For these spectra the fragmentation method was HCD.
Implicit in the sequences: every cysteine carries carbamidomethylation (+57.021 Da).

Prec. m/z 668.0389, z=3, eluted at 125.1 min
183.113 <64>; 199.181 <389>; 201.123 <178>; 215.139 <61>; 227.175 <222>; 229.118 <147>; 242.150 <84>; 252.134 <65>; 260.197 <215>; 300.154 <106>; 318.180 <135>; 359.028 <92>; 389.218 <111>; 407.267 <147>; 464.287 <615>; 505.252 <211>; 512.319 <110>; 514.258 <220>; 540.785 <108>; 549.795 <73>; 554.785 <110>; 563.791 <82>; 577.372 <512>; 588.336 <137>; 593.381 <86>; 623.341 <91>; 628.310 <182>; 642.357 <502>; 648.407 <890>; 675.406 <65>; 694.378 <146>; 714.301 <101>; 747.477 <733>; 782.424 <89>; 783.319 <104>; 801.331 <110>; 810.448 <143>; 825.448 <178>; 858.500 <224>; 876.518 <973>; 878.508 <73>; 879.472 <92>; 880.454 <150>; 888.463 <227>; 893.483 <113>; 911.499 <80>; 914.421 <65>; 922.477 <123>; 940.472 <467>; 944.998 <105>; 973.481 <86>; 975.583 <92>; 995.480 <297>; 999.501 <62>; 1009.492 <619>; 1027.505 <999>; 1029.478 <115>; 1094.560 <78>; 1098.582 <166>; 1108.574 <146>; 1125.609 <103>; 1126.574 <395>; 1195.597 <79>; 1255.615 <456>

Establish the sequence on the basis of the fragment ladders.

The precursor sits at m/z 668.0389 with charge 3+, so the neutral mass is 2001.095 Da.

y series (read from the C-terminus; start 19.018, water plus a proton):
y2 260.197: +241.179 = possibly K + L/I (order not shown)
y3 407.267: +147.070 = F
y4 464.287: +57.020 = G
y5 577.372: +113.085 = L/I
y6 648.407: +71.035 = A
y7 747.477: +99.070 = V
y8 876.518: +129.041 = E
y9 975.583: +99.065 = V
Intact peptide (MH+) less the final y ion: 1026.52 = a stretch that the mass alone does not identify

The b series goes from the N-terminus, and its starting value is a proton (1.007):
b2 227.175: +226.168 = a mass that would fit L/I + L/I
b4 512.319: +285.144 = possibly E + R, or V + W (order not shown)
b ion 825.448: +313.129 = a stretch that the mass alone does not identify
b ion 940.472: +115.024 = D
b ion 1027.505: +87.033 = S
b ion 1126.574: +99.069 = V
b ion 1255.615: +129.041 = E

Sequence with mass gaps: <226.168><285.144><313.129>DSVEVALGF<241.179>. L is written for L/I.

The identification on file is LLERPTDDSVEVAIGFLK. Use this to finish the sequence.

LL weighs 226.168, for the gap of 226.168.
ER weighs 285.144, for the gap of 285.144.
PTD weighs 313.127, for the gap of 313.129.
LK weighs 241.179, for the gap of 241.179.
Calculated mass 2001.078 Da; observed 2001.095 Da.

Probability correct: 99%
Peaks accounted for: 199.18 a2, 201.12 int VE-CO, 227.18 b2, 229.12 int VE, 242.15 int AIG, 260.20 y2, 300.15 int EVA, 318.18 int IGF, 389.22 int AIGF, 407.27 y3, 464.29 y4, 505.25 b9-H2O++, 512.32 b4, 514.26 b9++, 554.79 b10-H2O++, 563.79 b10++, 577.37 y5, 628.31 b11++, 648.41 y6, 747.48 y7, 825.45 b7, 858.50 y8-H2O, 876.52 y8, 888.46 y16++, 940.47 b8, 945.00 y17++, 975.58 y9, 1009.49 b9-H2O, 1027.51 b9, 1098.58 a10, 1126.57 b10, 1255.62 b11
Probable second peptide in the scan: RVSGLEPATVDWAFDLTK, charge 3, m/z 669.02; its peaks: 623.34 y5, 642.36 b6, 694.38 y6, 810.45 b8, 880.45 y7, 911.50 b9, 995.48 y8, 1195.60 y10